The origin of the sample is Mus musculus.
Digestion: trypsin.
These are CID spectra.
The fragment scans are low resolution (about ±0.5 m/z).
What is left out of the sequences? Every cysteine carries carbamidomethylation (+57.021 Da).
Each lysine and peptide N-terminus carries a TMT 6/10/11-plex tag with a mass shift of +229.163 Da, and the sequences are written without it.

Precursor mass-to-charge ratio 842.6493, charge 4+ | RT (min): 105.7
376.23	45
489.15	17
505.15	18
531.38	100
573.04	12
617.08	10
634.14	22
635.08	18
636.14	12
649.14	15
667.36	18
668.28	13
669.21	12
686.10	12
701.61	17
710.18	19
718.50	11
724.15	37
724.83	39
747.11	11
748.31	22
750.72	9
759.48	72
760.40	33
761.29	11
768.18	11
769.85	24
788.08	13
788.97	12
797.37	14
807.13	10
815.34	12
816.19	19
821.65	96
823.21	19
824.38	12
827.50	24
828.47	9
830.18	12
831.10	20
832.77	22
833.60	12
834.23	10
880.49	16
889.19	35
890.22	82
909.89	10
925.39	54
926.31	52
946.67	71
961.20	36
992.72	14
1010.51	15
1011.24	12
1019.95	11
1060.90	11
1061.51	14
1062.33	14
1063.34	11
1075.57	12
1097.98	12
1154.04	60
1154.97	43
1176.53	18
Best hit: EFYQCDFDIAGQFDPMIPDAECLK
Match confidence: 0.90
Theoretical neutral mass: 3366.5653 Da
Precursor mass error: +0.8 ppm
Explained intensity: 25%
Taxon: Mus musculus
Precursor neutral mass: 3366.568 Da
Peaks accounted for:
y1: 376.23
y7: 1061.51
y7(2+): 531.38
y11(2+): 759.48
y14(2+): 925.39
y15(2+): 961.20
b4: 797.37
b17(2+): 1154.04